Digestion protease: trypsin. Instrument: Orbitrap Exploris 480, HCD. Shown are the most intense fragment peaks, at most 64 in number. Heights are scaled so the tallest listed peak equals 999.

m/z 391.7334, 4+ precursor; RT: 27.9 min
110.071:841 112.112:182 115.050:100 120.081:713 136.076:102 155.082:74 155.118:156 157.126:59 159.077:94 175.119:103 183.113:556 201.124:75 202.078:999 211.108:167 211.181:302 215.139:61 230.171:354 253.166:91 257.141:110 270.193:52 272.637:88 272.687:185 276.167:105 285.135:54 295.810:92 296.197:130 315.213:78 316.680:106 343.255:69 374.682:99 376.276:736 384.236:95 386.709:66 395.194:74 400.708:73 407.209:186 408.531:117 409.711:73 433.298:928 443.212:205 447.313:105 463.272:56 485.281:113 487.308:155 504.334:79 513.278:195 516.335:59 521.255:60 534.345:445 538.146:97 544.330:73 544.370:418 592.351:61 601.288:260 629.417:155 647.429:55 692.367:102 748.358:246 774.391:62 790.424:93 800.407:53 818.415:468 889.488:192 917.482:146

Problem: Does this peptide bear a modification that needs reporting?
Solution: Modified: yes (a TMT 6/10/11-plex tag on K12).

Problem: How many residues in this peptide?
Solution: It has 12 residues.

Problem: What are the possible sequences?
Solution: {"IRNEFTGVLTGK[+229.1629]": "99%"}

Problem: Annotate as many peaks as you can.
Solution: imm(F) 120.08, tag ion 230.17, b2-NH3 253.17, b4++ 257.14, b2 270.19, y4-H2O++ 315.21, y1 376.28, b3 384.24, b7-H2O++ 400.71, b7++ 409.71, y2 433.30, a4 485.28, b4 513.28, y3-H2O 516.34, y3 534.35, y4-H2O 629.42, y4 647.43, a7 790.42, b7-H2O 800.41, b7 818.42, a8 889.49, b8 917.48